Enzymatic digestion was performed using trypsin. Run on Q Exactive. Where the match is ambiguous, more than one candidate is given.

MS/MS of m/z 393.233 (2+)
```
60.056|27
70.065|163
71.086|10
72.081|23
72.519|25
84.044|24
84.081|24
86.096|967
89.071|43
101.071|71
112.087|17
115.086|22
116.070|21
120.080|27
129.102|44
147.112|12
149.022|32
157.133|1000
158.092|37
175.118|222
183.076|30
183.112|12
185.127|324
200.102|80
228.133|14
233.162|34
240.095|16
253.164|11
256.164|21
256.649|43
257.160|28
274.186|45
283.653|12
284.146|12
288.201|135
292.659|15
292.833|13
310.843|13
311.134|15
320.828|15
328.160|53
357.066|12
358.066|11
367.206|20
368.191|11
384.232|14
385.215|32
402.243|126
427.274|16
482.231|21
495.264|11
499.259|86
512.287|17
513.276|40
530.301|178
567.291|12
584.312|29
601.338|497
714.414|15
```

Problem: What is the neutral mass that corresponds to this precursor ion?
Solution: Computed: 784.451 Da. Method: (m/z − 1.00728) × 2.

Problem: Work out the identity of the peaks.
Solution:
72.081  immonium V
84.044  immonium Q-NH3
86.096  immonium L/I
101.071  immonium Q
112.087  immonium R-NH3
157.133  a2
158.092  y1-NH3
175.118  y1
185.127  b2
200.102  int(AQ)
228.133  int(QV)
256.164  b3
257.160  y2-NH3
274.186  y2
292.659  y5-NH3++
328.160  int(AQQ)
384.232  p-H2O++
385.215  y3-NH3
402.243  y3
512.287  y4-H2O
513.276  y4-NH3
530.301  y4
584.312  y5-NH3
601.338  y5

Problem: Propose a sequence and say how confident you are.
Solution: ALAQQVR [99%]

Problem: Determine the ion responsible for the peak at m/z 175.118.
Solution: m/z 175.118 = y1; the last residue (R), charge 1+.